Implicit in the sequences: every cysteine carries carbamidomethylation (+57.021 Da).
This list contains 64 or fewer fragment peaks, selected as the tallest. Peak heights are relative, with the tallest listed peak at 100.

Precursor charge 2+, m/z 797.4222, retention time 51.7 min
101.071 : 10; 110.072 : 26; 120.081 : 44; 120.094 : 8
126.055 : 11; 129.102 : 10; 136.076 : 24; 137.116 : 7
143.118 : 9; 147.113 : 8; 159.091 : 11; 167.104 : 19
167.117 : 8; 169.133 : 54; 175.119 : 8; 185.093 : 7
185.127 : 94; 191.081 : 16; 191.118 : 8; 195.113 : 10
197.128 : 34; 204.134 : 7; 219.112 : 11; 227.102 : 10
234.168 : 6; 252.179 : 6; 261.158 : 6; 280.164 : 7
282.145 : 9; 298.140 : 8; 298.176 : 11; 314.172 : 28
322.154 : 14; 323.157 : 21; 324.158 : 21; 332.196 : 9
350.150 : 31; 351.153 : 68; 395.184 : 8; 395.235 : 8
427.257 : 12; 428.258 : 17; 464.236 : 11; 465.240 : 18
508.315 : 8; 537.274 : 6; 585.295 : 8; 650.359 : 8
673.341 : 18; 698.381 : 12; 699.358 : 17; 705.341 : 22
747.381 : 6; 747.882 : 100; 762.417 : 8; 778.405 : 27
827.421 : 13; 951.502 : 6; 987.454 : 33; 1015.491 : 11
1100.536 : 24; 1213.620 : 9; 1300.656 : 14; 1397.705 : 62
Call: VPPSLLCEINTNAR[+10.0083] [99%]
Modifications: a heavy SILAC label on R14; Elemental formula: C61[13C]6H114N16[15N]4O22S; Precursor mass error: +4.9 ppm; Cleavages seen: 10 of 13; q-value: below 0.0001; Protein match: p21-activated protein kinase-interacting protein 1 (PAK1IP1, Q9NWT1); Protein positions: 282-295; Organism: Homo sapiens; Stretches of unproven order: N10-A13
Peak annotations: y1-H2O = 167.117, a2 = 169.133, PS internal = 185.093, y1 = 185.127, PP internal = 195.113, b2 = 197.128, PSL-H2O internal = 280.164, PPS internal = 282.145, PSL internal = 298.176, PPSLL internal = 508.315, y5 = 585.295, y6 = 698.381, y12^2 = 699.358, y13^2 = 747.882, y7 = 827.421, y8 = 987.454, y9 = 1100.536, y10 = 1213.620, y11 = 1300.656, y12 = 1397.705

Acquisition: Material from Homo sapiens was analysed. The sample: strain: HEK293T; material: nuclear extract pull-down; extract: mononucleosome pull-down, in-gel digest; bait: H2AK119ub1 mononucleosome and unmodified H2A mononucleosome mixed. Peptides were produced with trypsin as the protease. MS instrument: Q Exactive | fragmentation: HCD.